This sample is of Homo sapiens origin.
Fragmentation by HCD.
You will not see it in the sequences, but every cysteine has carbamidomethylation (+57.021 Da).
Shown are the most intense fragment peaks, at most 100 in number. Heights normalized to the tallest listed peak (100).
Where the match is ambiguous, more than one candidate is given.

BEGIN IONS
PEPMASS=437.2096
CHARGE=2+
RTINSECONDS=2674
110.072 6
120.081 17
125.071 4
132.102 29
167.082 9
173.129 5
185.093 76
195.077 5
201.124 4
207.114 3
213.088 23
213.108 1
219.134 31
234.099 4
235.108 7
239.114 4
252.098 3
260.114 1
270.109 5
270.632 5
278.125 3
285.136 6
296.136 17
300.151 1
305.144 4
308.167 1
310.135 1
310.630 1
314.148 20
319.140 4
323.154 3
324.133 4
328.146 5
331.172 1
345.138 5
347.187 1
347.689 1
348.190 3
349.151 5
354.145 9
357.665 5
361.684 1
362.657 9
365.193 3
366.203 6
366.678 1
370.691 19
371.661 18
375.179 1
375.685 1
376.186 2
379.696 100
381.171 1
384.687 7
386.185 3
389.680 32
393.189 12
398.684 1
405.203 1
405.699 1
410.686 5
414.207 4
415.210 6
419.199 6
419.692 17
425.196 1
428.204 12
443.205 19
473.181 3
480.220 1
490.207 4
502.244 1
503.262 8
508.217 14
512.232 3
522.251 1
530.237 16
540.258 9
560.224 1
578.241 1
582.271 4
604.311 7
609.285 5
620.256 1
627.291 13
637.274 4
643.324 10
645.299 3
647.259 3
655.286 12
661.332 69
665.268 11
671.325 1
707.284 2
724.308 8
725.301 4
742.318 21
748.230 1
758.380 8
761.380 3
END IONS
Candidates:
1) DPGTHFSL [secure, 99%]
Calculated mass: 872.4028 Da; Precursor error: +2.1 ppm; Bonds covered: 7 of 7; Residues whose order the peaks leave open: none
Fragment matches: 110.07: immonium H, 120.08: immonium F, 132.10: y1, 185.09: a2, 195.08: b2-H2O, 201.12: y2-H2O, 207.11: int(FS-CO), 213.09: b2, 219.13: y2, 235.11: int(FS), 239.11: int(TH), 252.10: b3-H2O, 270.11: b3, 278.13: int(GTH-H2O), 285.14: int(HF), 296.14: int(GTH), 319.14: b6-H2O++, 328.15: b6++, 331.17: y6++, 348.19: y3-H2O, 362.66: b7-H2O++, 366.20: y3, 370.69: y7-H2O++, 371.66: b7++, 379.70: y7++, 386.19: int(THF), 393.19: int(PGTH), 428.20: precursor-H2O++, 443.21: int(GTHF), 480.22: a5, 490.21: b5-H2O, 503.26: y4, 508.22: b5, 540.26: int(PGTHF), 604.31: y5, 627.29: a6, 637.27: b6-H2O, 643.32: y6-H2O, 655.29: b6, 661.33: y6, 724.31: b7-H2O, 742.32: b7, 758.38: y7